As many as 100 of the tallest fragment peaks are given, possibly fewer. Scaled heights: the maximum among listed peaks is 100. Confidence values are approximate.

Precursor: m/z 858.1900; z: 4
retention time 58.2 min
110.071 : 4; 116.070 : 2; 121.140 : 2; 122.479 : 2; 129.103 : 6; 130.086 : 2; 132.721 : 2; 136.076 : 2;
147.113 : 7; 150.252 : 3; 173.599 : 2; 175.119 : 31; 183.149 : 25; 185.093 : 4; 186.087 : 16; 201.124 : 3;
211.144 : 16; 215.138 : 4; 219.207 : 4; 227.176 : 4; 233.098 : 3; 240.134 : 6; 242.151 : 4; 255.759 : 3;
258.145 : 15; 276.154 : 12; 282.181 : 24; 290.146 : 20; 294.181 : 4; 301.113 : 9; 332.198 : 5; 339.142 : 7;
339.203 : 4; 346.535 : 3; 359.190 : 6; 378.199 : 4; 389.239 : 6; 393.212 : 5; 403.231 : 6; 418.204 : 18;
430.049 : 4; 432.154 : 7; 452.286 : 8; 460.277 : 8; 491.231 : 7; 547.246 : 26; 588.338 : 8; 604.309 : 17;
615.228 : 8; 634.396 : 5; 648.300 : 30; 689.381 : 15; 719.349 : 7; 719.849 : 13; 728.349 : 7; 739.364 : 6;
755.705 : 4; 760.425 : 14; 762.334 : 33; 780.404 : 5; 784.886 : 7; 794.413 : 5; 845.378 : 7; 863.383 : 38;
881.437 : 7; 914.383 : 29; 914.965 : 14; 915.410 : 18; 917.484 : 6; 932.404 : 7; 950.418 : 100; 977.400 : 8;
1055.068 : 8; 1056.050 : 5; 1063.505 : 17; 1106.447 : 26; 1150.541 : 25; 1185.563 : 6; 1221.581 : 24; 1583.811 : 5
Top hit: (+42.01)-GSGHSLTVTTGMTTTLLQPIAVASLSTNTEQDR, probable
Chemical formula: C143H241N41O54S
Error: +6.3 ppm
Intensity explained: 58%
Cleavages seen: 12 of 32
From protein: Protein FAM117B (FAM117B, Q6P1L5)
Residues: 531-563
Protein's organism: Homo sapiens
Neutral mass: 3428.731 Da
Interpreted peaks: [(175.119, "y1"), (290.146, "y2"), (418.204, "y3"), (547.246, "y4"), (648.300, "y5"), (762.334, "y6"), (863.383, "y7"), (950.418, "y8"), (1063.505, "y9"), (1150.541, "y10"), (1221.581, "y11"), (914.965, "b18(2+)"), (845.378, "y7-18"), (932.404, "y8-18"), (1583.811, "y15-18"), (183.149, "internal PI-28"), (201.124, "internal SL"), (211.144, "internal PI"), (215.138, "internal LT"), (227.176, "internal LL"), (233.098, "internal MT"), (240.134, "internal VAS-18"), (242.151, "internal LQ"), (258.145, "internal VAS"), (282.181, "internal PIA"), (339.203, "internal LQP"), (359.190, "internal VTTG"), (452.286, "internal LLQP"), (110.071, "imm. H")]

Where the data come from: The biological source of the sample is Homo sapiens. Proteins were digested with trypsin. MS2 fragmentation method: HCD.